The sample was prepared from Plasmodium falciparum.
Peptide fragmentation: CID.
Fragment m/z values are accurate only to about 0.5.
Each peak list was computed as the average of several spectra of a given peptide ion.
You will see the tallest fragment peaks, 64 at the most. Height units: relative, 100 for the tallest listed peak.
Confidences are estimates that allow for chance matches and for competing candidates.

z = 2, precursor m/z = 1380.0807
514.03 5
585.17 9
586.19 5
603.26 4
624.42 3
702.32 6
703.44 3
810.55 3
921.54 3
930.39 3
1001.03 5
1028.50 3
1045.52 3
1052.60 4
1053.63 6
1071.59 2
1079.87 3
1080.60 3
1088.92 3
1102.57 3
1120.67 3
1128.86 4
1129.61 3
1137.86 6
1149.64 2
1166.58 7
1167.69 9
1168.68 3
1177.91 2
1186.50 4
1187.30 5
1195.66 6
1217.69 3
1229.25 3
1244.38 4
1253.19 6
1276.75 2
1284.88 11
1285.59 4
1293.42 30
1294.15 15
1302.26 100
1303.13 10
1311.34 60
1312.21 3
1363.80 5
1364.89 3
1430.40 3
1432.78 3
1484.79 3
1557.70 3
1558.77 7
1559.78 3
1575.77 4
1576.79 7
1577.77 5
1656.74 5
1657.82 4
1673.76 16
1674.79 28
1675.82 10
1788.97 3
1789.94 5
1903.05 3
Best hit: (+42.01)-GDDDSAVNNNGSS(+79.97)PVNNQGEHIQVK(+42.01), probability 75% / (+42.01)-GDDDSAVNNNGS(+79.97)SPVNNQGEHIQVK(+42.01), probability 10%
Positional isomers that this scan does not fully resolve.
Annotated peaks (best match):
ion	m/z
b5-H2O	514.03
b6-H2O	585.17
b6	603.26
b7	702.32
b7 iso1	703.44
b9	930.39
y22-H3PO4 2+	1166.58